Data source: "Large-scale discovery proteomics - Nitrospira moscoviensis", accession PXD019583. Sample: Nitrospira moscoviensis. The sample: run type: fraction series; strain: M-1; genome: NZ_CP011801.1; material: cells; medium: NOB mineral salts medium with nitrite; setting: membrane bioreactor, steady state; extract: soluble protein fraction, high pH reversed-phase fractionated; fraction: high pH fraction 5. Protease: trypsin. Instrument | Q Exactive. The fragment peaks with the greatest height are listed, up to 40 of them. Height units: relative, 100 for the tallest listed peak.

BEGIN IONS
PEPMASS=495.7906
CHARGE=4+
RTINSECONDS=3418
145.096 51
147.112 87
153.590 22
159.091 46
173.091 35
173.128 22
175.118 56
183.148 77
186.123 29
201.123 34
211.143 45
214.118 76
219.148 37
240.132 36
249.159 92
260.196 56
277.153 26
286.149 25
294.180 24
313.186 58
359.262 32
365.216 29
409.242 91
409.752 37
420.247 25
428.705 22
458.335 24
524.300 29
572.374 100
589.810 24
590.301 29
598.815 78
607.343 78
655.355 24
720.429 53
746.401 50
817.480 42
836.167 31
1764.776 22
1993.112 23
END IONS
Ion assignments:
- 147.112: y(1)
- 240.132: b(2)-NH3
- 260.196: y(2)
- 313.186: int VNV
- 359.262: y(3)
- 458.335: y(4)
- 572.374: y(5)
- 589.810: b(11)-H2O^2+
- 590.301: b(11)-NH3^2+
- 598.815: b(11)^2+
- 655.355: b(12)^2+
Likeliest peptide: KQGVKEPNTVDIVNVVLK (confidence 0.90)
Chemical formula: C88H154N24O27; Monoisotopic mass: 1979.1415 Da; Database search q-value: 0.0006; Source protein: Xaa-Pro aminopeptidase (pepP, A0A0K2GFL6)